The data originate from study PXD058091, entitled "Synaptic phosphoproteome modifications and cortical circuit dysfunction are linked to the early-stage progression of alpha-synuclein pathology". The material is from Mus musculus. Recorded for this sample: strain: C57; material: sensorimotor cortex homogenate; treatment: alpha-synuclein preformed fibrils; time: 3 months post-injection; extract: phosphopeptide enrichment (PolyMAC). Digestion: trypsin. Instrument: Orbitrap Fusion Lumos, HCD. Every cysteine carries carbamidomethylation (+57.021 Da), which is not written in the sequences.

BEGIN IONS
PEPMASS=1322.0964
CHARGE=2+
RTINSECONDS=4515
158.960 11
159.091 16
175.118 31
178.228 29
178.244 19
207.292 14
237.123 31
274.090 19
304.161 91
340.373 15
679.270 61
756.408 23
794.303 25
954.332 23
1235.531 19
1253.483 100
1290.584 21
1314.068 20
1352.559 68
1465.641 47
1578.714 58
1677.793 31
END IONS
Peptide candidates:
1. TYSWDNAQVLLVGNKCDMEDER - 90%
PTMs: only the fixed ones
Chemical formula: C111H171N31O40S2
Precursor error: +1.6 ppm
Cleavages seen: 10 of 21
Species: Mus musculus
Measured neutral mass: 2642.178 Da
Residues whose order the peaks leave open: T1-Q8, G13-K15, M18-D20
Peaks accounted for:
  1253.48 y10
  304.16 y2
  1352.56 y11
  679.27 y5
  1578.71 y13
  1465.64 y12
  1677.79 y14
  237.12 a2
  175.12 y1
  794.30 y6
  954.33 y7
  159.09 immonium W